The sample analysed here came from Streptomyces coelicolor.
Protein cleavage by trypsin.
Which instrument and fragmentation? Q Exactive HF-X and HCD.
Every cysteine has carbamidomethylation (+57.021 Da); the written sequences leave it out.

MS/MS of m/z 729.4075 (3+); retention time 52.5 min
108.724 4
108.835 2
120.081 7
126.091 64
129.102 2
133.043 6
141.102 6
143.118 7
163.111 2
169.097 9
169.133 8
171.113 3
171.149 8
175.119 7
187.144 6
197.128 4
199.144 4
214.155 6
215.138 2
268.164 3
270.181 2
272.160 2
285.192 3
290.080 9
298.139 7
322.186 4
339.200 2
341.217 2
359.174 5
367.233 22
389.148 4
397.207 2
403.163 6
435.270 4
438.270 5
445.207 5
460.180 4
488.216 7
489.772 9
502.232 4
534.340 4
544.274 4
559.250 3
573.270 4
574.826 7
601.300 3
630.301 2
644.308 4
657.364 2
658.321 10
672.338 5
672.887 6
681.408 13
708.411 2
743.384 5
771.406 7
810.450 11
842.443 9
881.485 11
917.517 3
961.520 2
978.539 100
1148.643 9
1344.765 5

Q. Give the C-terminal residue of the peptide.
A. R, arginine.

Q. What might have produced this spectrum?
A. VVCEIGIAPVK[Acetyl]PAEFVIFR, near certain

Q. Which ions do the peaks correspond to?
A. {"175.119": "y1", "322.186": "y2", "435.270": "y3", "534.340": "y4", "681.408": "y5", "810.450": "y6", "881.485": "y7", "978.539": "y8", "489.772": "y8^2+", "1148.643": "y9", "574.826": "y9^2+", "1344.765": "y11", "672.887": "y11^2+", "708.411": "y12^2+", "199.144": "b2", "359.174": "b3", "488.216": "b4", "601.300": "b5", "658.321": "b6", "771.406": "b7", "842.443": "b8", "961.520": "y8-NH3", "171.149": "a2", "141.102": "AP-CO internal", "169.097": "AP internal", "169.133": "PV-CO internal", "171.113": "IG internal", "197.128": "PV internal", "268.164": "K[Acetyl]P internal", "270.181": "VK[Acetyl] internal", "290.080": "CE internal", "298.139": "PAE internal", "339.200": "K[Acetyl]PA internal", "367.233": "PVK[Acetyl] internal", "389.148": "VCE internal", "403.163": "CEI internal", "438.270": "APVK[Acetyl] internal", "445.207": "PAEF internal", "502.232": "VCEI internal", "544.274": "PAEFV internal", "657.364": "PAEFVI internal", "120.081": "F immonium", "126.091": "K(ac)-NH3 immonium", "133.043": "C(cam) immonium", "143.118": "K(ac) immonium"}